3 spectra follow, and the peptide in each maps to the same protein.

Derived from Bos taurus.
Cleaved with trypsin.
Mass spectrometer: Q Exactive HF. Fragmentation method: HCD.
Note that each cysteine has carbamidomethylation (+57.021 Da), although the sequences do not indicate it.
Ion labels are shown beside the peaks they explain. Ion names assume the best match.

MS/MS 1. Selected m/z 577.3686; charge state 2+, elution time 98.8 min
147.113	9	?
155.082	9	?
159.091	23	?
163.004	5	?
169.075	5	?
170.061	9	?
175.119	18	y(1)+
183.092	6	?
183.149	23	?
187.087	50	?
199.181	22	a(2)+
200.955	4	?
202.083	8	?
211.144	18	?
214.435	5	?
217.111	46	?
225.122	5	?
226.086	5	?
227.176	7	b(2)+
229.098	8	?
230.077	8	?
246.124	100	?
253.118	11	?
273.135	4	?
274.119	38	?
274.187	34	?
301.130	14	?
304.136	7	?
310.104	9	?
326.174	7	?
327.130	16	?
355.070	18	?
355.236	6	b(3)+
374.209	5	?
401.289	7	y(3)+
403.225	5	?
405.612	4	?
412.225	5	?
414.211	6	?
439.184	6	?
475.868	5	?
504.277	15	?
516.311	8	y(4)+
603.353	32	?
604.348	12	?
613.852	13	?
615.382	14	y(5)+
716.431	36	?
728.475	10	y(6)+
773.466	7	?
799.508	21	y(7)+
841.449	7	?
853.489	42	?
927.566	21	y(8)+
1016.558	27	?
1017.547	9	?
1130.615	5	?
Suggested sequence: LLQALVDLLR
Estimated confidence: very strong, 99%
Likely also present: SWNDPLYHLVTEVR, 3+, precursor 576.96. Ions: 274.119 [b(2)+], 274.187 [y(2)+], 504.277 [y(4)+], 603.353 [y(5)+], 716.431 [y(6)+], 853.489 [y(7)+], 1016.558 [y(8)+]

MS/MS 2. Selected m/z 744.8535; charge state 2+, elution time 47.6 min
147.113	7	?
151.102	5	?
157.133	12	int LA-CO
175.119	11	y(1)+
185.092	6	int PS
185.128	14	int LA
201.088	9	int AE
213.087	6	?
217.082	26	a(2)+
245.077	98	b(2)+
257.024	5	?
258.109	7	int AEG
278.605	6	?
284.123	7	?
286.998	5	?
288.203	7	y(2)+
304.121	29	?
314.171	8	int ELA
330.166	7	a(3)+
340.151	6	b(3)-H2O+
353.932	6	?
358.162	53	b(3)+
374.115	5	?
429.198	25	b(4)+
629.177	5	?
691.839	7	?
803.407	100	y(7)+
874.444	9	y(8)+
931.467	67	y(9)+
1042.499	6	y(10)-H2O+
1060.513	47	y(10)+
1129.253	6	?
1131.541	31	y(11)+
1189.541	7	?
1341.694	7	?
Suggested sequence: DELAEGAPSEAMLR
Estimated confidence: very strong, 99%

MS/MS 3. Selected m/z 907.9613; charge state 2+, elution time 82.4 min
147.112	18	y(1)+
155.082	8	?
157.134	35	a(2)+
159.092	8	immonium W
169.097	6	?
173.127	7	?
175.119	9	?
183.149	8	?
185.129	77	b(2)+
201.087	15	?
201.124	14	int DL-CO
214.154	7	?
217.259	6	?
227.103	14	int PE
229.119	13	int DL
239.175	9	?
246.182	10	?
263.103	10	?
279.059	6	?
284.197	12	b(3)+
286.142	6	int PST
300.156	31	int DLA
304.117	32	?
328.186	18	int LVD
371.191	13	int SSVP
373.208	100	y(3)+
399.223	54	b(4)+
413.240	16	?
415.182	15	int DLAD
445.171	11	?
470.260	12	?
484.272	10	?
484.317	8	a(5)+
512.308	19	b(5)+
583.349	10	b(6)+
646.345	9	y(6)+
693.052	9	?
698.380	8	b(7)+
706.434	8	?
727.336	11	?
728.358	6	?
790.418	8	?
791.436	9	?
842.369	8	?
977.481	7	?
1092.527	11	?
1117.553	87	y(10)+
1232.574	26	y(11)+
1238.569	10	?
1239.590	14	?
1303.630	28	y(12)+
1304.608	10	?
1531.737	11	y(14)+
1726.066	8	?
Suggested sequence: ALVDLADPSTWSSVPEK
Estimated confidence: very strong, 99%

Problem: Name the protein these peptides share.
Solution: Neuroendocrine convertase 1 (PCSK1, Q9GLR1).

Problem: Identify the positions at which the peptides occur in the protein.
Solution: ALVDLADPSTWSSVPEK (448-464), DELAEGAPSEAMLR (656-669), LLQALVDLLR (741-750).

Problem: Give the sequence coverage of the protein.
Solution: 41 of the 753 residues, or 5%.